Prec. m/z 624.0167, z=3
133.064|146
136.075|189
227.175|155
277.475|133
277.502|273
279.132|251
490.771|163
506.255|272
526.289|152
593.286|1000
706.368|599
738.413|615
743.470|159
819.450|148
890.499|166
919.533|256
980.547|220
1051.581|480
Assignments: y5 506.255, y6 +S 593.286, y7 +L 706.368, y8 +L 819.450, y9 +A 890.499, b6 738.413, b8 +LE 980.547, b8^2 490.771, b9 +A 1051.581, b9^2 526.289, internal LL 227.175
Likeliest peptide: IRPLEELEALLSSGNTK
Posterior probability: 0.90
Next best: -
Modified residues: none
Calculated monoisotopic mass: 1869.0207 Da
Precursor mass error: +4.0 ppm
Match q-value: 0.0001
Protein: 3-hydroxy-3-methylglutaryl-coenzyme A reductase 1 (HMG1, P12683)

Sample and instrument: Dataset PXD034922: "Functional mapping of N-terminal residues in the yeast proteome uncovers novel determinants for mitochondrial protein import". Sample species: Saccharomyces cerevisiae. Experimental condition: strain: BY4741; material: cells; genotype: NAT3-protein A tagged; treatment: bait Nat3p (NatB); extract: IgG affinity purification of translating ribosomes (sel-TRAP). Proteins were cut into peptides with trypsin. Instrument: Q Exactive; fragmentation: HCD.